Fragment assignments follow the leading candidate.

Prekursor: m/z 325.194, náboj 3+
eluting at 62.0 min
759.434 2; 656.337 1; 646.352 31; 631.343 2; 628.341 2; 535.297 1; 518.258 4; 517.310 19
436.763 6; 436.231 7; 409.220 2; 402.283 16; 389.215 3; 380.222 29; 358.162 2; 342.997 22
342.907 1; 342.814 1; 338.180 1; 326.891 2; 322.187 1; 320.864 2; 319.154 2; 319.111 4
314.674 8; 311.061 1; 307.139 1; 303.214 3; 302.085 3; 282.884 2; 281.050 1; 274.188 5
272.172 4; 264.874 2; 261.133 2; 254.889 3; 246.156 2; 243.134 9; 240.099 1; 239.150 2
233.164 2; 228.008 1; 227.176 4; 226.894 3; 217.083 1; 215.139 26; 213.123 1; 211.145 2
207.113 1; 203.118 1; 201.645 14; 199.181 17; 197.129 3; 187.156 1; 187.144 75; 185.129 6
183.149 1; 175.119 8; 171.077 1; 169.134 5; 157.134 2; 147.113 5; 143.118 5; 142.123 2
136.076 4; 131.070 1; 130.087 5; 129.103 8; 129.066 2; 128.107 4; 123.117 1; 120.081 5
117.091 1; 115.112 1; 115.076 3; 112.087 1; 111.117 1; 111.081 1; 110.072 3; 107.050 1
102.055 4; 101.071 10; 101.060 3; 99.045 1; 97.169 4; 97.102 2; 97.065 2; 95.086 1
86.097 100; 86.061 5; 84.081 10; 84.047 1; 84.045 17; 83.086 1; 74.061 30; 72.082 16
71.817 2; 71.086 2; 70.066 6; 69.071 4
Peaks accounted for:
72.082	immonium V
74.061	y1++
84.045	immonium E-H2O
84.081	immonium K-NH3
86.097	immonium L/I
102.055	immonium E
112.087	immonium R-NH3
129.103	y1-H2O
130.087	y1-NH3
147.113	y1
187.144	a2
197.129	b2-H2O
199.181	internal-LI-CO
201.645	y3++
215.139	b2
227.176	internal-LI
243.134	internal-IE
303.214	y2
314.674	y5-H2O++
358.162	internal-IED
380.222	y6++
402.283	y3
436.763	y7++
517.310	y4
628.341	y5-H2O
646.352	y5
759.434	y6
Leading candidate: TLIEDVRK
How sure: 0.99
Other candidates: nothing close
Chemical formula: C42H76N12O14; Calculated monoisotopic mass: 972.5604 Da; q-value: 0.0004; Measured neutral mass: 972.560 Da; Residues whose order the peaks leave open: none

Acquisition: The sample was obtained from Drosophila melanogaster. The sample: strain: S2R+; material: cells; genotype: control knockdown (lacZ dsRNA). Proteins were cut into peptides with trypsin. Instrument: Q Exactive Plus (fragmentation by HCD).